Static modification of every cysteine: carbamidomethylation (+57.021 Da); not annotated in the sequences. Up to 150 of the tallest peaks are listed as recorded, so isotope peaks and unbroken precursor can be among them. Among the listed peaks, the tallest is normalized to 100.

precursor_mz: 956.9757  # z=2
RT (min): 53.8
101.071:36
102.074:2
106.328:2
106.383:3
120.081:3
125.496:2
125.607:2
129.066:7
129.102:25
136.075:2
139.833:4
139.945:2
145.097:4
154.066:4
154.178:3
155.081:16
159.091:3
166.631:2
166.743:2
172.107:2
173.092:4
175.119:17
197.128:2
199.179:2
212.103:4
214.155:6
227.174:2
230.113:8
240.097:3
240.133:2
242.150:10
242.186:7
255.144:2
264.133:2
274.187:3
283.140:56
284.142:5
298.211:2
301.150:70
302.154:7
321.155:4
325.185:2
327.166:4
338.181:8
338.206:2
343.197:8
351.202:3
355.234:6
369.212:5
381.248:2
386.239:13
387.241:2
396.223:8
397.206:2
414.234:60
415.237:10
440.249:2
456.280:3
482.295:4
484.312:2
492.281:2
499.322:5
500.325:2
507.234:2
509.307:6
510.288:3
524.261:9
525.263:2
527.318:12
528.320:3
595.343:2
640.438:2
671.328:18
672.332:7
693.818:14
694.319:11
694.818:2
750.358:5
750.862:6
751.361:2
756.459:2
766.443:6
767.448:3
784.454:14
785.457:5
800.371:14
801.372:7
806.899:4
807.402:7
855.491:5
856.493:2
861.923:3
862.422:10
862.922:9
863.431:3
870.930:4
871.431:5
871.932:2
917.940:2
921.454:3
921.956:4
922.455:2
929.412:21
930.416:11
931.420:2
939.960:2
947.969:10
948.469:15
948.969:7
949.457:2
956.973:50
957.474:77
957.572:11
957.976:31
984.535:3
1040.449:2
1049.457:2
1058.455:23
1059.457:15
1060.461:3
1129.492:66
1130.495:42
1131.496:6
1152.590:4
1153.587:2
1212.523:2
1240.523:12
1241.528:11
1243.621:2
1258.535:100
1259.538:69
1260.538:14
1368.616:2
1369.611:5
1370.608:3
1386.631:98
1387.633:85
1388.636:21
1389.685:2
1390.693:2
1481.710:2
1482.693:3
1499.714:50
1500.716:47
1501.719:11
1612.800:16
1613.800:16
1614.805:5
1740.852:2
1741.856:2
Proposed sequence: ATQLLKEAEEEFWYR, almost certain
Modifications: none; Formula: C88H129N21O27; Bonds covered: 14 of 14; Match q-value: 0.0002; Species: Homo sapiens; Measured neutral mass: 1911.937 Da
Ion assignments: 175.119: y1, 338.181: y2, 524.261: y3, 671.328: y4, 800.371: y5, 929.412: y6, 1058.455: y7, 1129.492: y8, 1258.535: y9, 1386.631: y10, 693.818: y10^2, 1499.714: y11, 750.358: y11^2, 1612.800: y12, 806.899: y12^2, 1740.852: y13, 870.930: y13^2, 921.454: y14^2, 173.092: b2, 301.150: b3, 414.234: b4, 527.318: b5, 784.454: b7, 855.491: b8, 984.535: b9, 1389.685: b12, 321.155: y2-NH3, 507.234: y3-NH3, 1040.449: y7-H2O, 1240.523: y9-H2O, 1368.616: y10-H2O, 1369.611: y10-NH3, 1481.710: y11-H2O, 1482.693: y11-NH3, 861.923: y13-H2O^2, 862.422: y13-NH3^2, 155.081: b2-H2O, 283.140: b3-H2O, 396.223: b4-H2O, 397.206: b4-NH3, 509.307: b5-H2O, 510.288: b5-NH3, 766.443: b7-H2O, 145.097: a2, 386.239: a4, 499.322: a5, 756.459: a7, 947.969: prec-H2O^2, 948.469: prec-NH3^2, 956.973: prec^2, 199.179: internal LL-CO, 212.103: internal TQ-H2O, 214.155: internal QL-CO, 227.174: internal LL, 230.113: internal TQ, 242.150: internal QL, 242.186: internal LK, 325.185: internal TQL-H2O, 343.197: internal TQL, 355.234: internal QLL, 456.280: internal TQLL, 484.312: internal LLKE, 101.071: immonium Q, 120.081: immonium F, 136.075: immonium Y, 159.091: immonium W, 102.074: immonium Q isotope, 284.142: b3-H2O isotope, 302.154: b3 isotope, 387.241: a4 isotope, 415.237: b4 isotope, 500.325: a5 isotope, 525.263: y3 isotope, 528.320: b5 isotope, 672.332: y4 isotope, 694.319: y10^2 isotope, 694.818: y10^2 2nd isotope, 750.862: y11^2 isotope, 751.361: y11^2 2nd isotope, 767.448: b7-H2O isotope, 785.457: b7 isotope, 801.372: y5 isotope, 807.402: y12^2 isotope, 856.493: b8 isotope, 862.922: y13-NH3^2 isotope, 863.431: y13-NH3^2 2nd isotope, 871.431: y13^2 isotope, 871.932: y13^2 2nd isotope, 921.956: y14^2 isotope, 922.455: y14^2 2nd isotope, 930.416: y6 isotope, 931.420: y6 2nd isotope, 948.969: prec-NH3^2 isotope, 957.474: prec^2 isotope, 957.976: prec^2 2nd isotope, 1059.457: y7 isotope, 1060.461: y7 2nd isotope, 1130.495: y8 isotope, 1131.496: y8 2nd isotope, 1241.528: y9-H2O isotope, 1259.538: y9 isotope, 1260.538: y9 2nd isotope, 1370.608: y10-NH3 isotope, 1387.633: y10 isotope, 1388.636: y10 2nd isotope, 1390.693: b12 isotope, 1500.716: y11 isotope, 1501.719: y11 2nd isotope, 1613.800: y12 isotope, 1614.805: y12 2nd isotope, 1741.856: y13 isotope

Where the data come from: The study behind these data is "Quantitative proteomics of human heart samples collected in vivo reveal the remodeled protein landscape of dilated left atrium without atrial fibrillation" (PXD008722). The analysed material came from Homo sapiens. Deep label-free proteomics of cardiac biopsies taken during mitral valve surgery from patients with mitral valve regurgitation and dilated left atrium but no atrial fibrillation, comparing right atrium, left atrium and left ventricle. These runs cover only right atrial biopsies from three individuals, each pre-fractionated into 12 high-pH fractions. Sample details: material: right atrium biopsy; clinical group: mitral valve regurgitation; fraction: 1. The proteins had been digested by trypsin. Mass spectrometer: Q Exactive. Fragmentation method: HCD.